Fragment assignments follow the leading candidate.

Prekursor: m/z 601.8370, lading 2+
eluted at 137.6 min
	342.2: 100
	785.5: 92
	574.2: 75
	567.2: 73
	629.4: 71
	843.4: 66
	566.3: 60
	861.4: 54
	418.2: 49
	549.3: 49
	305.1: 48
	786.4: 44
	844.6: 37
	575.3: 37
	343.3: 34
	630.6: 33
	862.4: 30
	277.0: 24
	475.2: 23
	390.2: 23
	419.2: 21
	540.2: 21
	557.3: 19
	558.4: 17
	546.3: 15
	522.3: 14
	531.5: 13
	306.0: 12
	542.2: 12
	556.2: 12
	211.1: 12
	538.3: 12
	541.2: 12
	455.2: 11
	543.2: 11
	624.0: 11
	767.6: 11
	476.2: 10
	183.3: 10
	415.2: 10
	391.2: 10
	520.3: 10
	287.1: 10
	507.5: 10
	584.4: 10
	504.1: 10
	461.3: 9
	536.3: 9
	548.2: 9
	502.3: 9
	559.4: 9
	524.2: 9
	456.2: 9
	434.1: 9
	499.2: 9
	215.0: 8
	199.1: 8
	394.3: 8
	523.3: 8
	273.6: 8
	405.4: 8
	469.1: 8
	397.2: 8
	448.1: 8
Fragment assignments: y3+ 342.2; y4+ 455.2; y5+ 542.2; y6+ 629.4; y8+ 785.5; b2+ 305.1; b3+ 418.2; b4+ 475.2; b5+ 574.2; b8+ 861.4; b2-H2O+ 287.1; b5-H2O+ 556.2; b8-H2O+ 843.4; a2+ 277.0; a3+ 390.2; b5+ M+1 575.3; y8+ M+1 786.4; b8+ M+1 862.4
Putative peptide: (+42.01)-DFIGVSSIPLL (very likely)
Modified residues: acetylation on the N-terminus
Monoisotopic mass: 1201.6594 Da
Precursor error: +0.0 ppm
Explained intensity: 52%
Bond coverage: 7 of 10
Protein match: Putative protein disulfide-isomerase C1F5.02 (SPAC1F5.02, Q10057)
Observed mass: 1201.659 Da

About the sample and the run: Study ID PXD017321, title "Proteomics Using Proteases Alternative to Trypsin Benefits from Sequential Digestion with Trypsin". The sample under study is from Schizosaccharomyces pombe OY26. Conditions of this sample: strain: oy26; material: whole cell lysate; extract: in-gel digest with AspN. Proteolysis was carried out with Asp-N. The peptide ions were fragmented by CID; the mass spectrometer was LTQ Orbitrap Elite. Fragment tolerance: 0.5 m/z.